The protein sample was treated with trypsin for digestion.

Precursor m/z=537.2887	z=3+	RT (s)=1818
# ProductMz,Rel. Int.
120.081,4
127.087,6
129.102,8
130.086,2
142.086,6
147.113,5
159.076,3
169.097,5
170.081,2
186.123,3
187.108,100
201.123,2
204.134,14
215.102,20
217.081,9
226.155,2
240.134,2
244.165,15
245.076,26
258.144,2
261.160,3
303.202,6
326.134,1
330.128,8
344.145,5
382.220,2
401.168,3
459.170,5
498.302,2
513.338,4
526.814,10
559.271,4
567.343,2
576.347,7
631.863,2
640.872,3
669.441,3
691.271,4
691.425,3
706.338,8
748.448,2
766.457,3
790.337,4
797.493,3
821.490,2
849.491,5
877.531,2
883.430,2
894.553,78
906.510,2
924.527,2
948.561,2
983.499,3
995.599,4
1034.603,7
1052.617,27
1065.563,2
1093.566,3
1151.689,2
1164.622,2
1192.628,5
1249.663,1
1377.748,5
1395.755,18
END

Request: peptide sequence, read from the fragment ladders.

Precursor neutral mass is 1608.844 Da (m/z 537.2887, charge state 3+).

y ladder, starting at 19.018 for water plus a proton, read from the C-terminus:
y1 147.113: +128.095 = K
y2 204.134: +57.021 = G
y3 303.202: +99.068 = V
y5 513.338: +210.136 = a gap that fits L/I + P (order open)
y6 669.441: +156.103 = R
y7 797.493: +128.052 = Q
y8 894.553: +97.060 = P
y9 995.599: +101.046 = T
y10 1052.617: +57.018 = G
y11 1151.689: +99.072 = V
y13 1395.755: +244.066 = a gap that fits D + E (order open)
Last y ion to whole peptide (MH+): 214.10 = a gap that fits D + V (order open)

b series from the N-terminal end, starting value H+ (1.007):
b2 215.102: +214.095 = a gap that fits D + V (order open)
b3 330.128: +115.026 = D
b4 459.170: +129.042 = E

Together the steps give [214.095 Da]DEVGTPQR[210.136 Da]VGK, with each open stretch written as its mass.

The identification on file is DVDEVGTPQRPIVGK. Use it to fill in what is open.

214.095: DV, 214.095 by calculation
210.136: PI, 210.137 by calculation
The whole peptide comes to 1608.847 Da, against 1608.844 measured.

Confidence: almost certain
What each peak is:
- 147.113: y1
- 204.134: y2
- 303.202: y3
- 513.338: y5
- 669.441: y6
- 797.493: y7
- 894.553: y8
- 995.599: y9
- 498.302: y9++
- 1052.617: y10
- 526.814: y10++
- 1151.689: y11
- 576.347: y11++
- 640.872: y12++
- 1395.755: y13
- 215.102: b2
- 330.128: b3
- 459.170: b4
- 129.102: y1-H2O
- 130.086: y1-NH3
- 186.123: y2-H2O
- 877.531: y8-NH3
- 1034.603: y10-H2O
- 567.343: y11-H2O++
- 631.863: y12-H2O++
- 1377.748: y13-H2O
- 187.108: a2
- 159.076: int(GT)
- 217.081: int(DE-CO)
- 240.134: int(VGT-H2O)
- 245.076: int(DE)
- 258.144: int(VGT)
- 326.134: int(VDE-H2O)
- 344.145: int(VDE)
- 382.220: int(PQR)
- 401.168: int(DEVG)
- 691.425: int(PQRPIV)
Further peaks fit a co-eluting peptide: M[Oxidation]GGKGDEVLFAEDPK (3+, m/z 536.92): y2 244.165, y5 559.271, b7 691.271, y6 706.338, b8 790.337